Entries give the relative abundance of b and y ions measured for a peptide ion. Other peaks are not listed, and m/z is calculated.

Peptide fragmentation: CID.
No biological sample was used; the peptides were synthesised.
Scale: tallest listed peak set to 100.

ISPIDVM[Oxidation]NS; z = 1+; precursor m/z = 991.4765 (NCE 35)
'367.128' '4' y3
'466.197' '3' y4
'526.287' '2' b5
'581.224' '4' y5
'625.356' '17' b6
'694.308' '1' y6
'772.391' '13' b7
'791.360' '100' y7
'878.392' '2' y8
'886.434' '11' b8

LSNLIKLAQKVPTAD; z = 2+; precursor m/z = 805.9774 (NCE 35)
'306.130' '1' y3
'315.166' '4' b3
'403.182' '51' y4
'427.279' '3' b8²⁺
'428.250' '10' b4
'502.251' '7' y5
'541.334' '8' b5
'592.356' '1' y11²⁺
'604.890' '7' b11²⁺
'630.346' '9' y6
'648.898' '2' y12²⁺
'653.416' '6' b12²⁺
'669.429' '3' b6
'703.940' '5' b13²⁺
'705.919' '2' y13²⁺
'739.459' '26' b14²⁺
'749.435' '3' y14²⁺
'758.404' '5' y7
'782.513' '15' b7
'829.441' '9' y8
'853.551' '11' b8
'942.525' '12' y9
'981.609' '12' b9
'1070.620' '19' y10
'1109.704' '13' b10
'1183.704' '6' y11
'1208.772' '100' b11

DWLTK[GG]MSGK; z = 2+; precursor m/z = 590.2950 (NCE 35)
'204.134' '6' y2
'291.166' '16' y3
'302.114' '68' b2
'383.200' '1' y6²⁺
'415.198' '19' b3
'422.207' '28' y4
'439.742' '13' y7²⁺
'488.731' '2' b7²⁺
'516.245' '16' b4
'517.242' '5' b8²⁺
'532.781' '52' y8²⁺
'664.345' '32' y5
'758.383' '11' b5
'765.392' '100' y6
'878.476' '80' y7
'889.424' '8' b6
'976.456' '9' b7
'1033.477' '5' b8

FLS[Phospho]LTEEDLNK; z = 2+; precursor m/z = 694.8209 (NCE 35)
'261.160' '12' b2
'309.658' '2' y5²⁺
'374.240' '7' y3
'424.703' '22' y7²⁺
'428.158' '16' b3
'481.245' '2' y8²⁺
'489.267' '15' y4
'618.309' '13' y5
'642.290' '14' b5
'747.352' '16' y6
'771.332' '3' b6
'848.400' '35' y7
'900.375' '2' b7
'961.484' '8' y8
'1015.402' '4' b8
'1128.482' '100' y9
'1241.566' '3' y10
'1242.529' '3' b10

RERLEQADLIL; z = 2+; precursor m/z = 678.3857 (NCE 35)
'286.151' '2' b2
'342.693' '2' b5²⁺
'406.722' '2' b6²⁺
'442.252' '3' b3
'499.754' '100' b8²⁺
'555.336' '2' b4
'556.296' '16' b9²⁺
'612.838' '14' b10²⁺
'1070.620' '2' y9

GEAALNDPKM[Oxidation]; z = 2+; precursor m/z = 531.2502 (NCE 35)
'166.053' '11' y1
'187.071' '19' b2
'258.108' '27' b3
'294.148' '4' y2
'310.639' '2' y5²⁺
'329.146' '24' b4
'367.181' '4' y6²⁺
'391.201' '93' y3
'402.700' '2' y7²⁺
'438.218' '37' y8²⁺
'442.230' '45' b5
'502.740' '1' y9²⁺
'506.228' '36' y4
'556.273' '8' b6
'620.271' '100' y5
'671.299' '48' b7
'733.355' '55' y6
'804.392' '30' y7
'875.429' '21' y8
'896.447' '28' b9

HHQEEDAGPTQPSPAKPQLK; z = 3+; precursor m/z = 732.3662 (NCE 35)
'260.197' '2' y2
'275.125' '16' b2
'391.250' '13' y7²⁺
'403.184' '2' b3
'424.170' '2' b7²⁺
'434.766' '3' y8²⁺
'452.681' '4' b8²⁺
'483.293' '31' y9²⁺
'485.308' '22' y4
'501.207' '6' b9²⁺
'532.226' '4' b4
'547.322' '3' y10²⁺
'551.731' '19' b10²⁺
'597.846' '5' y11²⁺
'613.403' '4' y5
'615.760' '17' b11²⁺
'646.372' '15' y12²⁺
'661.269' '7' b5
'664.287' '3' b12²⁺
'674.883' '16' y13²⁺
'684.440' '4' y6
'707.803' '7' b13²⁺
'710.401' '44' y14²⁺
'767.915' '6' y15²⁺
'776.296' '20' b6
'781.493' '30' y7
'791.848' '2' b15²⁺
'832.436' '5' y16²⁺
'847.333' '24' b7
'855.895' '8' b16²⁺
'868.525' '11' y8
'896.957' '13' y17²⁺
'904.354' '31' b8
'960.987' '42' y18²⁺
'965.578' '100' y9
'968.451' '5' b18²⁺
'1024.993' '9' b19²⁺
'1029.516' '9' y19²⁺
'1093.636' '13' y10
'1102.455' '6' b10
'1194.684' '2' y11
'1230.513' '18' b11
'1414.598' '2' b13

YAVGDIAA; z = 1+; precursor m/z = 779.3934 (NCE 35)
'334.176' '2' b3
'389.203' '7' y4
'391.198' '1' b4
'446.225' '4' y5
'506.225' '15' b5
'545.293' '25' y6
'616.330' '1' y7
'619.309' '100' b6
'690.346' '95' b7

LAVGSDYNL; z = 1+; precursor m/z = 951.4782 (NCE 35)
'341.218' '2' b4
'409.208' '2' y3
'428.250' '2' b5
'524.235' '2' y4
'543.277' '15' b6
'611.267' '5' y5
'668.289' '25' y6
'706.341' '43' b7
'767.357' '100' y7
'820.384' '58' b8
'838.394' '9' y8

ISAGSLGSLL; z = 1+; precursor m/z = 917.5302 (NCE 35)
'416.214' '3' b5
'502.324' '9' y5
'529.298' '12' b6
'586.320' '11' b7
'589.356' '6' y6
'646.377' '9' y7
'673.352' '27' b8
'717.414' '22' y8
'786.436' '100' b9
'804.446' '11' y9